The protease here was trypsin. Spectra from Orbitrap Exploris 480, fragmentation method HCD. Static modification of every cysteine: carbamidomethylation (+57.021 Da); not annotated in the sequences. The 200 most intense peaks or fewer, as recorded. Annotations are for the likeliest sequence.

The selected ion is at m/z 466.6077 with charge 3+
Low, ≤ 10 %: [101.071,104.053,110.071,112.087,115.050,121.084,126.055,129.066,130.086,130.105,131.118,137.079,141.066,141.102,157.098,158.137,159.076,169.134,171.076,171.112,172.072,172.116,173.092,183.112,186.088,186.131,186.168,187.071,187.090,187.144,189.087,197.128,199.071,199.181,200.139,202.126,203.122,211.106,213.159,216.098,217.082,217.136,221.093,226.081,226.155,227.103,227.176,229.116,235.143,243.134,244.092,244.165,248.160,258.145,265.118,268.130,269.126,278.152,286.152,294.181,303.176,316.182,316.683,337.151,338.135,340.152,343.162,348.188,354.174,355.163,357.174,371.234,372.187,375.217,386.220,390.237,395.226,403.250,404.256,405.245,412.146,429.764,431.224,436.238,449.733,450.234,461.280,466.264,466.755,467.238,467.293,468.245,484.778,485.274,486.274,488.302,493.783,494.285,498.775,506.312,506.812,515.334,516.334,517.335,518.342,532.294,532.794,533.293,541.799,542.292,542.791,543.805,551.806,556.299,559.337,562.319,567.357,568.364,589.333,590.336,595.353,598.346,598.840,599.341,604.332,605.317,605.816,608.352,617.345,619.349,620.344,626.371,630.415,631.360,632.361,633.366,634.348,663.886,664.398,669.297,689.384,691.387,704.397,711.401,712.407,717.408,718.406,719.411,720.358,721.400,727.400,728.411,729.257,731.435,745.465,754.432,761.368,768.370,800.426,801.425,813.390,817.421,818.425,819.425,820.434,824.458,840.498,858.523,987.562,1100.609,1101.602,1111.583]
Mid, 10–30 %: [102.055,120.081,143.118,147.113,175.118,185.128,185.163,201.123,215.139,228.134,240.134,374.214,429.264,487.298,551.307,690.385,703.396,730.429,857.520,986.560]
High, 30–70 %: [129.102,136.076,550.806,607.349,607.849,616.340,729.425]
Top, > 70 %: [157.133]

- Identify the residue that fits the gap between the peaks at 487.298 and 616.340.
  A gap of 129.042 fits glutamate (E), residue mass 129.043.

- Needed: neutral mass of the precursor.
  Using (m/z − 1.00728) × 3, the mass is 1396.801 Da.

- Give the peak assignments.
  y_1 = 175.12, y_2 = 303.18, y_3 = 374.21, y_4 = 487.30, y_5 = 616.34, y_6 = 729.43, y_7 = 857.52, y_7++ = 429.26, y_8 = 986.56, y_8++ = 493.78, y_9 = 1100.61, y_9++ = 550.81, y_10++ = 607.35, y_11++ = 663.89, b_2 = 185.13, y_2-NH3 = 286.15, y_7-NH3 = 840.50, y_8-H2O++ = 484.78, y_8-NH3++ = 485.27, y_9-H2O++ = 541.80, y_9-NH3++ = 542.29, y_10-H2O++ = 598.35, y_10-NH3++ = 598.84, b_4-NH3 = 395.23, a_2 = 157.13, internal II-CO = 199.18, internal IN-CO = 200.14, internal LE-CO = 215.14, internal NE-CO = 216.10, internal NE-H2O = 226.08, internal II = 227.18, internal IN = 228.13, internal EK-H2O = 240.13, internal LE = 243.13, internal NE = 244.09, internal EK = 258.15, internal NEK-H2O = 354.17, internal INE = 357.17, internal NEK = 372.19, Q immonium = 101.07, E immonium = 102.06, R-NH3 immonium = 112.09, a_2 13C = 158.14, b_2 13C = 186.13, y_3 13C = 375.22, y_7++ 13C = 429.76, y_4 13C = 488.30, y_8++ 13C = 494.29, y_9-NH3++ 13C = 542.79, y_9++ 13C = 551.31, y_9++ 13C2 = 551.81, y_10-NH3++ 13C = 599.34, y_10++ 13C = 607.85, y_10++ 13C2 = 608.35, y_5 13C = 617.35, y_6 13C = 730.43, y_6 13C2 = 731.44, y_7 13C = 858.52, y_8 13C = 987.56

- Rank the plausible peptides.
  AIINEKLELAQR (prob. 99%)

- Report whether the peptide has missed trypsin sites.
  n = 1; after K6.